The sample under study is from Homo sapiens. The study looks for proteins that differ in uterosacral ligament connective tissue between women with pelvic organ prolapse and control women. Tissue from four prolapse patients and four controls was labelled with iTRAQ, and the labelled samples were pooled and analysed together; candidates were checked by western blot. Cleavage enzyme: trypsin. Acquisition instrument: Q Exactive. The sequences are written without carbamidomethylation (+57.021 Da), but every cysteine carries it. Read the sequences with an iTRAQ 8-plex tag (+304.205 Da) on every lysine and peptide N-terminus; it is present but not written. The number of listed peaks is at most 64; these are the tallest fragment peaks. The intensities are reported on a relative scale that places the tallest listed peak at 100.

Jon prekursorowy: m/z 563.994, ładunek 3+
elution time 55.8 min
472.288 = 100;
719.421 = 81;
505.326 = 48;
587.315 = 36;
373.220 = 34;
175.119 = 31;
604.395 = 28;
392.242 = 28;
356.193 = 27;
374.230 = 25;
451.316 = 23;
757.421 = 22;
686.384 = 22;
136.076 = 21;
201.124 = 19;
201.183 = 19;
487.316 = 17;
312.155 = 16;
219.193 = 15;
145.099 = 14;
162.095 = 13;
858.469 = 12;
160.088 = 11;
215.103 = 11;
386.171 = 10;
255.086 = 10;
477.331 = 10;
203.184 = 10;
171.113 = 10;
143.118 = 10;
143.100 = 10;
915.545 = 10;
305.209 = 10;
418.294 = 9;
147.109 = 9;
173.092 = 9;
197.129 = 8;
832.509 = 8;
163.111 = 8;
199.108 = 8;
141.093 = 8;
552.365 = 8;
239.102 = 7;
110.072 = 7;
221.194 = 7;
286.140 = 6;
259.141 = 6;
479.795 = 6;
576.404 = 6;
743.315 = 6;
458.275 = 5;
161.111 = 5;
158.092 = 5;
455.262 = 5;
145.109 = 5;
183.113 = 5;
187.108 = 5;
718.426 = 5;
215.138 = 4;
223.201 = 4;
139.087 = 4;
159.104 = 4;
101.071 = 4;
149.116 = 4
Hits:
#1 SLVDLTAVDVPTR [99%]
PTMs: only the fixed ones | Intensity explained: 67% | Bond coverage: 11 of 12
Fragment ions: 472.288 (y4); 719.421 (b4); 505.326 (b2); 587.315 (y5); 373.220 (y3); 175.119 (y1); 604.395 (b3); 392.242 (b1); 356.193 (y3-NH3); 757.421 (y7); 686.384 (y6); 487.316 (b2-H2O); 312.155 (internal DVP); 145.099 (internal TA-CO); 858.469 (y8); 215.103 (internal VD); 477.331 (a2); 171.113 (internal AV); 143.118 (internal AV-CO); 915.545 (b6-H2O); 173.092 (internal TA); 197.129 (internal VP); 832.509 (b5); 199.108 (internal PT); 286.140 (internal AVD); 259.141 (y2-NH3); 576.404 (a3); 158.092 (y1-NH3); 455.262 (y4-NH3); 187.108 (internal VD-CO); 215.138 (internal LT)